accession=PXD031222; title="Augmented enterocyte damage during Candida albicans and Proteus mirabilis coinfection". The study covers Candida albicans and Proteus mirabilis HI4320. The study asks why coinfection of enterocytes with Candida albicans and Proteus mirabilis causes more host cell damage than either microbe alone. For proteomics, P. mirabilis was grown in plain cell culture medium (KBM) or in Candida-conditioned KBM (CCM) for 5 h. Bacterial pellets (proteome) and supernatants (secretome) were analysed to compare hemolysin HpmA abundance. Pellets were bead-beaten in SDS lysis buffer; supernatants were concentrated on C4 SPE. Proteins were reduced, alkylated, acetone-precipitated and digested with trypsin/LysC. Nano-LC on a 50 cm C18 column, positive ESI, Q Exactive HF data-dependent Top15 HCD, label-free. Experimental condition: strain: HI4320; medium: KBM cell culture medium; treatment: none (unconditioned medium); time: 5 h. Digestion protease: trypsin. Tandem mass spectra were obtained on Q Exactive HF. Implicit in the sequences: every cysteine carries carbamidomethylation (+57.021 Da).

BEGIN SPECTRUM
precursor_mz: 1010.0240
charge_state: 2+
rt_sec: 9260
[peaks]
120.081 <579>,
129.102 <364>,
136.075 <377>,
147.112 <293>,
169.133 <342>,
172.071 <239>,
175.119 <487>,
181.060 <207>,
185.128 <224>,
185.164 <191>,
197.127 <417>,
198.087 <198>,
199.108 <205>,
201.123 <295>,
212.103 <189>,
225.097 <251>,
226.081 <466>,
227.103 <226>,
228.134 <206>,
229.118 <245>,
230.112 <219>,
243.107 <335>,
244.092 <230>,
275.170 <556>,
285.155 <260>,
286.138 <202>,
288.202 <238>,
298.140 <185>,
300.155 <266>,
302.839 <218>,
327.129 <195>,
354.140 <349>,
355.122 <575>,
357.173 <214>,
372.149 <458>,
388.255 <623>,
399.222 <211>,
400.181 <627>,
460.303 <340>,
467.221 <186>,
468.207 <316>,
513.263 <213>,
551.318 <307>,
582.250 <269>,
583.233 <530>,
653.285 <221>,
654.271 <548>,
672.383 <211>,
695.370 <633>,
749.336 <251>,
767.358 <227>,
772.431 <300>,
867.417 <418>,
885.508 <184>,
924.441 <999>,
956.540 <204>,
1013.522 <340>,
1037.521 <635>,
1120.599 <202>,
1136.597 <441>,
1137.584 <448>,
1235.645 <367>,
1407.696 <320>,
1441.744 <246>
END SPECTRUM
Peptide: QNELDALVVIGGDGSYLGAK 99%
Chemical formula: C88H143N23O31; Explained intensity: 59%; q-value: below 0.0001; From protein: ATP-dependent 6-phosphofructokinase (pfkA, B4F159); Protein positions: 95-114; Organism: Proteus mirabilis; Order not shown by the fragments: Q1-N2, L4-L7, G12-D13, G14-S15, G18-A19
Peak assignments: 129.102 [y1-H2O], 136.075 [immonium Y], 147.112 [y1], 185.128 [int. AL], 201.123 [y2-NH3], 225.097 [b2-H2O], 226.081 [b2-NH3], 228.134 [int. IGG], 229.118 [int. LD], 243.107 [b2], 244.092 [int. NE], 275.170 [y3], 300.155 [int. LDA], 354.140 [b3-H2O], 355.122 [b3-NH3], 357.173 [int. NEL], 372.149 [b3], 388.255 [y4], 399.222 [int. DALV], 467.221 [b4-H2O], 468.207 [b4-NH3], 551.318 [y5], 582.250 [b5-H2O], 583.233 [b5-NH3], 653.285 [b6-H2O], 654.271 [b6-NH3], 695.370 [y7], 767.358 [b7-NH3], 867.417 [y9], 924.441 [y10], 1037.521 [y11], 1136.597 [y12], 1235.645 [y13]